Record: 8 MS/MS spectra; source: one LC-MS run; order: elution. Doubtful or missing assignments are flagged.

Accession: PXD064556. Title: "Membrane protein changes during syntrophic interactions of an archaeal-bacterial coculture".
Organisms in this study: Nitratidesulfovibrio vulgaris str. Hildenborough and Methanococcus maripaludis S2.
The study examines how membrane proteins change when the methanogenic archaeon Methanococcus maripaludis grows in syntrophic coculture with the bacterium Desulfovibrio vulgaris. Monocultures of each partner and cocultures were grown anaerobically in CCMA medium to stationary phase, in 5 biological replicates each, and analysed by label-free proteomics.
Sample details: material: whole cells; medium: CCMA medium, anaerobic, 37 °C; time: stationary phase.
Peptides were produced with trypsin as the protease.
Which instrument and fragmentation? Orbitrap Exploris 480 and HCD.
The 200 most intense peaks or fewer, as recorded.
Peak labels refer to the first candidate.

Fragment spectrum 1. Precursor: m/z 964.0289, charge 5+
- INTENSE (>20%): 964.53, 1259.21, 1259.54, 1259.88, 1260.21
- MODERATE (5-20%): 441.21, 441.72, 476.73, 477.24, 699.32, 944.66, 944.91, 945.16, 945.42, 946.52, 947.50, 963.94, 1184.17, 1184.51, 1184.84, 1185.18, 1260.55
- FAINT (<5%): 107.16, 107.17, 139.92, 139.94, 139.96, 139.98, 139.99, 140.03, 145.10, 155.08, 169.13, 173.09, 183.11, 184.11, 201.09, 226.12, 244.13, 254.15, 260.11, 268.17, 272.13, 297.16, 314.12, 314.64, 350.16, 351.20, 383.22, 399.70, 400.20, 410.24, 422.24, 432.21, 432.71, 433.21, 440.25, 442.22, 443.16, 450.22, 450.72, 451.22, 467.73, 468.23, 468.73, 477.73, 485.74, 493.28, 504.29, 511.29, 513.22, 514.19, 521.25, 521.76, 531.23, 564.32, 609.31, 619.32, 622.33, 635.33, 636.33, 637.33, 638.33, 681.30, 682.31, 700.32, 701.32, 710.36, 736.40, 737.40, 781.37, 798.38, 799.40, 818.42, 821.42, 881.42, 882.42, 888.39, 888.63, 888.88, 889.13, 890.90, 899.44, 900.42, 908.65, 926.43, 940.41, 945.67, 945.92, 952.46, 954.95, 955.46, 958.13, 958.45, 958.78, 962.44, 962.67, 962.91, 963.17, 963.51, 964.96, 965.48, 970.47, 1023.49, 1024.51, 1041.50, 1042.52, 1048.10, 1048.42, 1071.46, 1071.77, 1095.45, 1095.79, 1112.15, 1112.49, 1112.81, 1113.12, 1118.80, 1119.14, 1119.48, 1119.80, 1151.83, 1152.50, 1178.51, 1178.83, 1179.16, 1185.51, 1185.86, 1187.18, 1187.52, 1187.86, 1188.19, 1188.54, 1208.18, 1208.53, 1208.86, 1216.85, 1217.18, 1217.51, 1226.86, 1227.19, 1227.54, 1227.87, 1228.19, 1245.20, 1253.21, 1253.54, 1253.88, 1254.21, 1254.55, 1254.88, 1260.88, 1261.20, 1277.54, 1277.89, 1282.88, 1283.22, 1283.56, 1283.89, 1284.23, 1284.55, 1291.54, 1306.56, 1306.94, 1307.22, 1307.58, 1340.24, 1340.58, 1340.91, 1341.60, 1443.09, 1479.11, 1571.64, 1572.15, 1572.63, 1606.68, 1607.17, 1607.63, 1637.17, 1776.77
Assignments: nothing assigned
Putative peptide: none found

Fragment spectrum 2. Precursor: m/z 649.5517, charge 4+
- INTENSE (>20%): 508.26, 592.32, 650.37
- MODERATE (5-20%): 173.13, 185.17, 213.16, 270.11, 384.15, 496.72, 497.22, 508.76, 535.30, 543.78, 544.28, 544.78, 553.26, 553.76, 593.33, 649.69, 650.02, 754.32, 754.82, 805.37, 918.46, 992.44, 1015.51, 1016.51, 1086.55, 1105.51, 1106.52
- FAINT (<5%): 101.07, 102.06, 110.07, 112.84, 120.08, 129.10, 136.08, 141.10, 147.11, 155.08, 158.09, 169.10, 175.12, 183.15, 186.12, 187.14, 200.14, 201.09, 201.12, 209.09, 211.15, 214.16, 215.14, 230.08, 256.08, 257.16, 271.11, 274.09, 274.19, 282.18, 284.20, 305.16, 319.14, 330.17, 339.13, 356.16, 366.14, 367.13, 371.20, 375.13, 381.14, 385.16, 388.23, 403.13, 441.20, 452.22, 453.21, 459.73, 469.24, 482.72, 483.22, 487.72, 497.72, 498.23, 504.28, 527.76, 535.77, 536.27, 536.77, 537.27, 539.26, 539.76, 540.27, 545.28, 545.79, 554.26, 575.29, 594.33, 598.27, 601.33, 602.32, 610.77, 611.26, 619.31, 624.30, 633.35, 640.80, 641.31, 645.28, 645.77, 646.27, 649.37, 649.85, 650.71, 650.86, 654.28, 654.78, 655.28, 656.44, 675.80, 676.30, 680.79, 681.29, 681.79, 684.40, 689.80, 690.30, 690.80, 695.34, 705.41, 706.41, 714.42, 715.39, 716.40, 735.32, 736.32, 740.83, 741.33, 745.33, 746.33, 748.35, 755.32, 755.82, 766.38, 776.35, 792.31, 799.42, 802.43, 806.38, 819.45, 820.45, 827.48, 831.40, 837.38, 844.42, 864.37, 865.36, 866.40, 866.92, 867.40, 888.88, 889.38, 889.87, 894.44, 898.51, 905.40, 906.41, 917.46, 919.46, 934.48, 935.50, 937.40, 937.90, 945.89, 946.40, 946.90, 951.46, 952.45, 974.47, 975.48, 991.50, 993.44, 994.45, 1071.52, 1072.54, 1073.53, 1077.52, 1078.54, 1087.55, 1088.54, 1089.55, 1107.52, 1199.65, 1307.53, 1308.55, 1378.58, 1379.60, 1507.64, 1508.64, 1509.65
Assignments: nothing assigned
Putative peptide: unassigned

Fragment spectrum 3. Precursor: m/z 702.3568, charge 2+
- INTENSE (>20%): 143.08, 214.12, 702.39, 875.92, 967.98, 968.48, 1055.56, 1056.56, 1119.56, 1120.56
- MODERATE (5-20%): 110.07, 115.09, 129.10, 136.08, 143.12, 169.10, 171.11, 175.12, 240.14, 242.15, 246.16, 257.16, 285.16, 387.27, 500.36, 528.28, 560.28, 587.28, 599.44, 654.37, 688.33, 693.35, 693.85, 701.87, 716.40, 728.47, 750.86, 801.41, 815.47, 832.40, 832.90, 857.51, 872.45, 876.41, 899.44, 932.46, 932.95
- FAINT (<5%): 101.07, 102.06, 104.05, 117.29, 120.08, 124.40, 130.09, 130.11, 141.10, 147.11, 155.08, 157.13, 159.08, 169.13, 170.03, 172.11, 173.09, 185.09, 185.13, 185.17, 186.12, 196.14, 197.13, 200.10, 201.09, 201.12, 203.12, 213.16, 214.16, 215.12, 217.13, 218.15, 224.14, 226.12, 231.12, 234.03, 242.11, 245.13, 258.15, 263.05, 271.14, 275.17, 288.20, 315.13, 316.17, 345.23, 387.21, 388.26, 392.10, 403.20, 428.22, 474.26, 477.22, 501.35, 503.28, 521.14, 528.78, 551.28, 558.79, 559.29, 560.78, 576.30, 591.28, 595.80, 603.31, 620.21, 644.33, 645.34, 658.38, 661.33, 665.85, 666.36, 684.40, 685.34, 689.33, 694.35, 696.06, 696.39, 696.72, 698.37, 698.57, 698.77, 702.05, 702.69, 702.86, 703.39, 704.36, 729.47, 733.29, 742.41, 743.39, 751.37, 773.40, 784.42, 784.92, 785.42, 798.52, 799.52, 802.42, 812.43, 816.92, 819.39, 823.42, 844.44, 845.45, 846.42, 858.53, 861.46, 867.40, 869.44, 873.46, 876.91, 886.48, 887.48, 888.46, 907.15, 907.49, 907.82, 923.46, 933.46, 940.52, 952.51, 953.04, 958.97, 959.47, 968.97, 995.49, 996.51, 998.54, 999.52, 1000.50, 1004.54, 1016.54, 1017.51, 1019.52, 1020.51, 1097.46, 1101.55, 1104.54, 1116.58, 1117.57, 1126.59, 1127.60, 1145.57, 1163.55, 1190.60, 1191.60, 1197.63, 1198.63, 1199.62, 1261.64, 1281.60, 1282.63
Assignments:
688.33  y6
175.12  y1
693.35  parent-H2O++
801.41  y7
872.45  y8
587.28  y5
693.85  parent-H2O++ isotope
246.16  y2
120.08  immonium F
698.37  b7-H2O
1116.58  y10
1019.52  y9
558.79  y10++
102.06  immonium E
802.42  y7 isotope
201.09  b2
689.33  y6 isotope
428.22  y8-NH3++
173.09  a2
559.29  y10++ isotope
694.35  parent-H2O++ 2nd isotope
Putative peptide: AESPFAITPEDAR
Certainty: very likely, 90%
Competing matches: none found
From protein: Isethionate sulfite-lyase (iseG, Q727N1)

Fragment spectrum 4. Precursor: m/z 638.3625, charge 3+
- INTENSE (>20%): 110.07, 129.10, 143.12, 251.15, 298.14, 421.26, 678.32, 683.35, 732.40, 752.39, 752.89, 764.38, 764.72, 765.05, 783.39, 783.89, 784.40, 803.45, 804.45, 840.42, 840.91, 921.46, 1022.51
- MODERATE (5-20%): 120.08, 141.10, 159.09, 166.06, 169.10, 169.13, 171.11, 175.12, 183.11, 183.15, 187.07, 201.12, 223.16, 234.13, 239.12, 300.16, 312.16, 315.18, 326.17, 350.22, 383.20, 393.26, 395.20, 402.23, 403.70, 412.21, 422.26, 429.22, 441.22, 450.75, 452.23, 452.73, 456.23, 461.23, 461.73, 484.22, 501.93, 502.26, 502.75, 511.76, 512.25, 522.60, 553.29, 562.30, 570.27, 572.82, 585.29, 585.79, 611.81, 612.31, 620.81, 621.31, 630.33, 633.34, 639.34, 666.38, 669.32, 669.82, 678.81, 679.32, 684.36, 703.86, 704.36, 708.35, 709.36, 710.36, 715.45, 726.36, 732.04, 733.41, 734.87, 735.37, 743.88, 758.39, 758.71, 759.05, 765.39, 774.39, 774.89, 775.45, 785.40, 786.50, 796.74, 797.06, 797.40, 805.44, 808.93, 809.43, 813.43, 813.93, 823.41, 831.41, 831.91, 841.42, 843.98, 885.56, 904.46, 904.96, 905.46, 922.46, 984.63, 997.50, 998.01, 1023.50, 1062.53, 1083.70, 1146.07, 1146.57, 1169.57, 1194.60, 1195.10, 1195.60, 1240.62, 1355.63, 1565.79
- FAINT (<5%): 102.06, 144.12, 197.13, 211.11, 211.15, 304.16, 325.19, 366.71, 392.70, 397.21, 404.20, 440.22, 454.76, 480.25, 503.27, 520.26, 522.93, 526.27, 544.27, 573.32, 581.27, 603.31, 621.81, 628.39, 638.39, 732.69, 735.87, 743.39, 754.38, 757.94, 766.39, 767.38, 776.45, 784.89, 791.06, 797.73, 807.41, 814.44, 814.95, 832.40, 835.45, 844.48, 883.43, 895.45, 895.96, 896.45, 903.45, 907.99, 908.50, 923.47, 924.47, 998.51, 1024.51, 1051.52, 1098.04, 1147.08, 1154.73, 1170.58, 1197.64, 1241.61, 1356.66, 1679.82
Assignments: nothing assigned
Putative peptide: unidentified
Part of the spectrum fits: AVLHPVDAPPAEWKNPLDAFTHTLEHER (5+, m/z 638.93): b2 171.11, y1 175.12, y2 304.16, b4 421.26, y3 441.22, y4 570.27, y5 683.35, b7 732.40, y6 784.40, b8 803.45, y7 921.46, y8 1022.51, y9 1169.57, y11 1355.63, y14 1679.82

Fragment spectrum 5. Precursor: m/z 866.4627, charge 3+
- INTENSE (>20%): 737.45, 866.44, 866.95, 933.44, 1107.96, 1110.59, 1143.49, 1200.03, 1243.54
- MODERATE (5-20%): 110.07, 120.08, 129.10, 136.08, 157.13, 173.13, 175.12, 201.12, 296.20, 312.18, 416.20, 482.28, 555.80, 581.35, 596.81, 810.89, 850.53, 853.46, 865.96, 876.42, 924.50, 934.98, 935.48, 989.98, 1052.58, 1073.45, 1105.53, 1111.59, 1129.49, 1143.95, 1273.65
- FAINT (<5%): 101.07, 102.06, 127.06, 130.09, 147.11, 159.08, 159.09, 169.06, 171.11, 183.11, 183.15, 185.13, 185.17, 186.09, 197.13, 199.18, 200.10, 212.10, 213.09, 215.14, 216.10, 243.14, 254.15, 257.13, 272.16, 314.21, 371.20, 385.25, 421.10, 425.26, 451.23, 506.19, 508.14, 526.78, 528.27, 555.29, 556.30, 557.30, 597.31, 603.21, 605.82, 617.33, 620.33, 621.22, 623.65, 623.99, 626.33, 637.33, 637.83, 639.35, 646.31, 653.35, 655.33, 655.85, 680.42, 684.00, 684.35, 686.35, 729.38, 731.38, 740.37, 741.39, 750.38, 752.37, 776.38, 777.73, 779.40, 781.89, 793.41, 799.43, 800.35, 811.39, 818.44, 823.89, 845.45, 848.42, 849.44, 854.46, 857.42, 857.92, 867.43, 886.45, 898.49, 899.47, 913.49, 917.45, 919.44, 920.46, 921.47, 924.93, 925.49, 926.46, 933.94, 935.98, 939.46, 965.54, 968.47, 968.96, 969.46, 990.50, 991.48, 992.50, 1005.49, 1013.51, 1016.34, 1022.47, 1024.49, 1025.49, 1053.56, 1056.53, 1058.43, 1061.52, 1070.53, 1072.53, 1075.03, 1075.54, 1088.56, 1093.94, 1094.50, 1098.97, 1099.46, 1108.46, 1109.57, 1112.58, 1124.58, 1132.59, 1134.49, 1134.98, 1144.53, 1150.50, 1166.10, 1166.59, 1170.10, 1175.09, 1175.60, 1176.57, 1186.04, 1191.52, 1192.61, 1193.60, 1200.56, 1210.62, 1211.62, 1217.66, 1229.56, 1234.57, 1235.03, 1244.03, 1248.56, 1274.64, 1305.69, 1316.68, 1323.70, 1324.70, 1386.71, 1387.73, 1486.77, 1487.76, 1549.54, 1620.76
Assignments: nothing assigned
Putative peptide: not identified

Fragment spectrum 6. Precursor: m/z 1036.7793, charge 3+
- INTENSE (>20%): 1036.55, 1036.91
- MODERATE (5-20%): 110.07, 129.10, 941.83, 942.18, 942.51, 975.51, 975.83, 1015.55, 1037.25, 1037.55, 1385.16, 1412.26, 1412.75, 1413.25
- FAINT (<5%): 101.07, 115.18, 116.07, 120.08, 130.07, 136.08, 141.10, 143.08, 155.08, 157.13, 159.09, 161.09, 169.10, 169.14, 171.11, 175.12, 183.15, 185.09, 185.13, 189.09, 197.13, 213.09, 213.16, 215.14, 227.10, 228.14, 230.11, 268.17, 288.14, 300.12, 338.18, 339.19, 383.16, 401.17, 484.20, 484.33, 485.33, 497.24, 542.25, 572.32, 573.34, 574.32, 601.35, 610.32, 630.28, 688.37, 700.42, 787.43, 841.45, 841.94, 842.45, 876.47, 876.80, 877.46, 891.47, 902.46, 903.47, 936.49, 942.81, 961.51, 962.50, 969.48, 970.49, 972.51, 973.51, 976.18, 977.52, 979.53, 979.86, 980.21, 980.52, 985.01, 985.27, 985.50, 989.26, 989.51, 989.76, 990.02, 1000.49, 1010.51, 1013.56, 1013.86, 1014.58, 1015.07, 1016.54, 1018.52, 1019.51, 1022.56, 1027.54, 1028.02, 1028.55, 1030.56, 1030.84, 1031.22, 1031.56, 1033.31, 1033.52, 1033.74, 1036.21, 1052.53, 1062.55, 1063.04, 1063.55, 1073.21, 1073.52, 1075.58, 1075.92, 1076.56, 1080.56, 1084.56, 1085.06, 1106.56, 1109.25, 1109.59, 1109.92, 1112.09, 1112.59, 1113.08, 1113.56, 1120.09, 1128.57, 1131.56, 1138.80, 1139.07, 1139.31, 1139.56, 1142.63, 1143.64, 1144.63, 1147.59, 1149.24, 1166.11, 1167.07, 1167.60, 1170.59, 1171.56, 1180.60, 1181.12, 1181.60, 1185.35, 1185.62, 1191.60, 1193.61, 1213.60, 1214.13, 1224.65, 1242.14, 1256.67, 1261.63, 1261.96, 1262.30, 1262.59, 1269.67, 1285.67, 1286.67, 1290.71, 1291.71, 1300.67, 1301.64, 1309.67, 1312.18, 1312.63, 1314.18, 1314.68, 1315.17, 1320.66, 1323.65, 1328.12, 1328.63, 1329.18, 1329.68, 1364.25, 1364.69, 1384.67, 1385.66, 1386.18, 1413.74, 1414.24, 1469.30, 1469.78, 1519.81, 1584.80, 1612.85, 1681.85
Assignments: nothing assigned
Putative peptide: unknown
Part of the spectrum fits: STPDSTTQTWTLPVGPLHVALEEPMYFKLDVDGEIVR (4+, m/z 1036.29): y1 175.12, b2 189.09, b4 401.17, y5 573.34, y6 688.37, y7 787.43, y8 902.46, y9 1015.55, y10 1143.64, y11 1290.71

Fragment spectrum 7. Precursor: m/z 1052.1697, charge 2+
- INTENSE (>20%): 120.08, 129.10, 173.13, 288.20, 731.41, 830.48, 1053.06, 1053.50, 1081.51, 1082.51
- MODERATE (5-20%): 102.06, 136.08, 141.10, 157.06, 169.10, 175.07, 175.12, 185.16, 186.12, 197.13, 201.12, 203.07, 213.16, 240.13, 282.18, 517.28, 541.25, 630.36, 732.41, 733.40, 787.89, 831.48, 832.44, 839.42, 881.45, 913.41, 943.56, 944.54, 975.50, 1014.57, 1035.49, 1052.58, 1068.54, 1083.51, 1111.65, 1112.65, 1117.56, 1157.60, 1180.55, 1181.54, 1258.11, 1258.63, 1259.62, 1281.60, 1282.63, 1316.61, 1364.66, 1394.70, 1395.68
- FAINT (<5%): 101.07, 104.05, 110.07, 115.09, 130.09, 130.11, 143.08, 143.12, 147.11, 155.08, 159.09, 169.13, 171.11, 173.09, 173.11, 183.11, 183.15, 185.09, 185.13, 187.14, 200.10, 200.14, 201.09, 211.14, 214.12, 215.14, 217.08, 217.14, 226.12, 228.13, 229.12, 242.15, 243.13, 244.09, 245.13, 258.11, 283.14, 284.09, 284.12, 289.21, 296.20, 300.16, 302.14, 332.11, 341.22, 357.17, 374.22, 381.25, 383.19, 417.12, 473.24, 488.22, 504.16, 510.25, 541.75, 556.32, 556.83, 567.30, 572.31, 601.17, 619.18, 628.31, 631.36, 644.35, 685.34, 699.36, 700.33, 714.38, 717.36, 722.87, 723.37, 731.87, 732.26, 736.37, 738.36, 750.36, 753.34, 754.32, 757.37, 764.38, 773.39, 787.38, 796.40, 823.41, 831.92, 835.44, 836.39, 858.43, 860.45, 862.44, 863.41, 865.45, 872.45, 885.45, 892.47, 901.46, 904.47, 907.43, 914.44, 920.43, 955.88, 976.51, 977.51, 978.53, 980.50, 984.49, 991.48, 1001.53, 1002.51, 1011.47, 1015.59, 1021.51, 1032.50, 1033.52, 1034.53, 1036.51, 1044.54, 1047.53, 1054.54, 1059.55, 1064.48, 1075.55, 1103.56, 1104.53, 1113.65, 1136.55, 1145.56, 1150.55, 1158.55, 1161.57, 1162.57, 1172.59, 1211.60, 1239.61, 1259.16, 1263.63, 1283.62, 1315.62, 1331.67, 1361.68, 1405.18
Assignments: nothing assigned
Putative peptide: none found

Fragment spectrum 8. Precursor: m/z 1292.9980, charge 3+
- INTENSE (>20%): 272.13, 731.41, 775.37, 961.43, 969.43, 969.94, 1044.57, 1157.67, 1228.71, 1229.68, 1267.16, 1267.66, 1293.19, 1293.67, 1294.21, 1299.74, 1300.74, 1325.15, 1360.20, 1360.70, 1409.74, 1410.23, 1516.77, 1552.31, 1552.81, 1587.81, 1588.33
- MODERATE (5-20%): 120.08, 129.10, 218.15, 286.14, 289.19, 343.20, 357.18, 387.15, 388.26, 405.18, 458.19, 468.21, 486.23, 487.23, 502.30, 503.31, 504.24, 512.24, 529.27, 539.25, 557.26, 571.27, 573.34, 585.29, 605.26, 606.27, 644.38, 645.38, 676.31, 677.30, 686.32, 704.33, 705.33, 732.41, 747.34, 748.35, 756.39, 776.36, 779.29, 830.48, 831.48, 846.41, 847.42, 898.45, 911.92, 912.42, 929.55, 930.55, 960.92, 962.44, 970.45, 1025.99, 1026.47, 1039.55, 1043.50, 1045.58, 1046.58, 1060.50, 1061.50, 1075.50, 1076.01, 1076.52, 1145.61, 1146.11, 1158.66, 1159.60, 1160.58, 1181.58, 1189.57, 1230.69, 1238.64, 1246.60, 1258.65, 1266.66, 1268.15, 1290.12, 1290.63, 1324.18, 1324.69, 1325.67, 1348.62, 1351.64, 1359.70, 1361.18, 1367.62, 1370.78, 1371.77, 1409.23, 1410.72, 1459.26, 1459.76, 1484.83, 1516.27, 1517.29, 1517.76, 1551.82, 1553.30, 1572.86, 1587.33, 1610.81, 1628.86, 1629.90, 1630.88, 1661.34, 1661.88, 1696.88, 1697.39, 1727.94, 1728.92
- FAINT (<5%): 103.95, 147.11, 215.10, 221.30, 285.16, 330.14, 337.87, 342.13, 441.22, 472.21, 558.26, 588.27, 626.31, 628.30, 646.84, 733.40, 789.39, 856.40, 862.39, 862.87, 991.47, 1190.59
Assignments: nothing assigned
Putative peptide: unassigned